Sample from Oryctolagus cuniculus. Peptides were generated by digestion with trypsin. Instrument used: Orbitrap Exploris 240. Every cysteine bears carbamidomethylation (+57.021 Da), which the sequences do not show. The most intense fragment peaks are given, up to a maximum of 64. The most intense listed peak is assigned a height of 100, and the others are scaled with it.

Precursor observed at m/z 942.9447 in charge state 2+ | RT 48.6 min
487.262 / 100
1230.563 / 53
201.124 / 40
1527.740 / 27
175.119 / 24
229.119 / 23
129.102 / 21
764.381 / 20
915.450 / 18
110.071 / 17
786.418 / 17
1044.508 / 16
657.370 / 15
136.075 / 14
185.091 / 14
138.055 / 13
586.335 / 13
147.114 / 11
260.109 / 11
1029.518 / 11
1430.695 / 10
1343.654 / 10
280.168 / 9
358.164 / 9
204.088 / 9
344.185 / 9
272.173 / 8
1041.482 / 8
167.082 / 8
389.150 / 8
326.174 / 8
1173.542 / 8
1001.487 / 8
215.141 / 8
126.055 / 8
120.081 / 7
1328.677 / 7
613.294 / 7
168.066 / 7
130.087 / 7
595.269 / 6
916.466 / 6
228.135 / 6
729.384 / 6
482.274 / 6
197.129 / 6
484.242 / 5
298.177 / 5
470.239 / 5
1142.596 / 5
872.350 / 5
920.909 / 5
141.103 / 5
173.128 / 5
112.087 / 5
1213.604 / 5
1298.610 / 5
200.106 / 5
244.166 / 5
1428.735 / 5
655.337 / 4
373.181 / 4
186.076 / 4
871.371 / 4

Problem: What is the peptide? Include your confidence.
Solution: DLEPSLGEEEEAVPQSR
Certainty: confident, 99%

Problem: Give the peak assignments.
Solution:
* 487.262 = y4
* 1230.563 = y11
* 201.124 = a2
* 1527.740 = y14
* 175.119 = y1
* 229.119 = b2
* 764.381 = y14^2+
* 915.450 = y8
* 786.418 = y7
* 1044.508 = y9
* 657.370 = y6
* 185.091 = int PS
* 586.335 = y5
* 1430.695 = y13
* 1343.654 = y12
* 280.168 = int PSL-H2O
* 358.164 = b3
* 167.082 = int PS-H2O
* 1173.542 = y10
* 197.129 = int VP
* 484.242 = int PSLGE
* 298.177 = int PSL
* 470.239 = y4-NH3
* 112.087 = immonium R-NH3
* 655.337 = b6
* 373.181 = y3-NH3

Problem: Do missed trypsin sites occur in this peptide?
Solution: None present.

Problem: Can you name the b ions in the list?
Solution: b2, b3 and b6.